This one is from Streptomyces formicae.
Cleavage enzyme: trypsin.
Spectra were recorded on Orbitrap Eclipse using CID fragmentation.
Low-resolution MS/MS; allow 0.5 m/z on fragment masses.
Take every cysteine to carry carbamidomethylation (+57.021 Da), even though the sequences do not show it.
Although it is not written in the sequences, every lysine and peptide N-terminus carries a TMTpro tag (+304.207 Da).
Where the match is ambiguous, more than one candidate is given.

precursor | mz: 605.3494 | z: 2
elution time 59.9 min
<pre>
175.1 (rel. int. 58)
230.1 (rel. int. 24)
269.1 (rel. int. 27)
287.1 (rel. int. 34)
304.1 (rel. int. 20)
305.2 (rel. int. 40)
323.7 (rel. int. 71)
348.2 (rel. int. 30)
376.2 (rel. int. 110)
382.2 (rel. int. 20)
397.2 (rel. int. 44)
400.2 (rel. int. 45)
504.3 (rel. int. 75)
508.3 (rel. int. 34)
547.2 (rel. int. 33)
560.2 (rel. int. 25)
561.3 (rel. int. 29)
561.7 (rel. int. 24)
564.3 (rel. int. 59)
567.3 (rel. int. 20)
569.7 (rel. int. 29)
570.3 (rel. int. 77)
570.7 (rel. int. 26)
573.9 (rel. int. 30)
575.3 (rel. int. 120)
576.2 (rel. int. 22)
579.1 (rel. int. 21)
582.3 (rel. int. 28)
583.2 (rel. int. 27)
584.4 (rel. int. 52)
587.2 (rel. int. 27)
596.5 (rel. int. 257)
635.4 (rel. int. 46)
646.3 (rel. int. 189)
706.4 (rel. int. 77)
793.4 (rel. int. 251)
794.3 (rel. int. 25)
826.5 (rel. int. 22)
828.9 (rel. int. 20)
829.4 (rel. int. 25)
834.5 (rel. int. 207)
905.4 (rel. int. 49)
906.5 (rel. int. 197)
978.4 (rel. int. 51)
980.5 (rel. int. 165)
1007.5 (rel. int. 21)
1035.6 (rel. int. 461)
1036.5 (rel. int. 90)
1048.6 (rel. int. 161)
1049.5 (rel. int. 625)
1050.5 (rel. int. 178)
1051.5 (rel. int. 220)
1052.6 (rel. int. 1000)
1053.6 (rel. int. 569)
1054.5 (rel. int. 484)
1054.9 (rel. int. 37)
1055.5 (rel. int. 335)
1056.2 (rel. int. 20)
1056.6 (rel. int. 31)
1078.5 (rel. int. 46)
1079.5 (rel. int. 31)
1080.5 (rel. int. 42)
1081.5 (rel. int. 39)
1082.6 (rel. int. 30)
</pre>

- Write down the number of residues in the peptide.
  Residues: 8.

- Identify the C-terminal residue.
  That is arginine (R).

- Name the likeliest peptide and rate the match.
  AQAAFLER
Chance of being right: 99%

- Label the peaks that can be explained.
  * 175.1 = y1
* 287.1 = y2-NH3
* 304.1 = y2
* 348.2 = a1
* 376.2 = b1
* 400.2 = y3-NH3
* 504.3 = b2
* 564.3 = y4
* 575.3 = b3
* 576.2 = b3 isotope
* 596.5 = parent-H2O^2+
* 635.4 = y5
* 646.3 = b4
* 706.4 = y6
* 793.4 = b5
* 794.3 = b5 isotope
* 834.5 = y7
* 906.5 = b6
* 1035.6 = b7
* 1036.5 = b7 isotope

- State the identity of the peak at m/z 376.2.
  m/z 376.2 is labelled b1, which refers to the first residue (A), charge 1+.

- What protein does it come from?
  Membrane protein insertase YidC (KY5_4060c, A0A291QBY2), residues 265 to 272.